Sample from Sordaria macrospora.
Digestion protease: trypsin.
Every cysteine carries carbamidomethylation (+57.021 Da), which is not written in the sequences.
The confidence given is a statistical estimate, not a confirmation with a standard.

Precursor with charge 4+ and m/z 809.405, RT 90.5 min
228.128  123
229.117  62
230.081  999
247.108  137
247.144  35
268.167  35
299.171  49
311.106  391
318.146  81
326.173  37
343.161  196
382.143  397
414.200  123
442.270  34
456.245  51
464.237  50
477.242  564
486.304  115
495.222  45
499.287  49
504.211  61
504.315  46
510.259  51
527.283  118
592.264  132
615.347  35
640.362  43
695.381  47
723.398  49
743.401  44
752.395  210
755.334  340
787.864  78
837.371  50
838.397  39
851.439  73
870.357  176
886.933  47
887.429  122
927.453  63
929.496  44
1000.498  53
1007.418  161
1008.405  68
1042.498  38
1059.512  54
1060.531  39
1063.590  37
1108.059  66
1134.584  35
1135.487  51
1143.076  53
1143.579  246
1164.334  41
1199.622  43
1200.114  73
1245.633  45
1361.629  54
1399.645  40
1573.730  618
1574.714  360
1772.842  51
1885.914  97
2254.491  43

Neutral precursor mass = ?
In daltons, 3233.591, from (m/z − 1.00728) × 4.

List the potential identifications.
YM(+15.99)ALNDLLATLNIAKPDLLQHDYN(+0.98)TSNR 0.98

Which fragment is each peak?
477.242 is y4, 592.264 is y5, 755.334 is y6, 870.357 is y7, 1007.418 is y8, 504.211 is y8++, 1135.487 is y9, 1361.629 is y11, 1573.730 is y13, 1772.842 is y15, 886.933 is y15++, 1885.914 is y16, 1000.498 is y17++, 1143.076 is y20++, 1199.622 is y21++, 311.106 is b2, 382.143 is b3, 495.222 is b4, 837.371 is b7, 1134.584 is y20-NH3++, 247.108 is b2-CH4SO, 318.146 is b3-CH4SO, 229.117 is internal-DL, 299.171 is internal-ALN, 326.173 is internal-PDL, 343.161 is internal-LND, 414.200 is internal-ALND, 456.245 is internal-LNDL, 1200.114 is y21++ isotope

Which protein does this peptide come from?
TATA-binding protein interacting (TIP20) domain-containing protein (SMACR_07972, A0A8S8ZMD9), residues 30 to 57.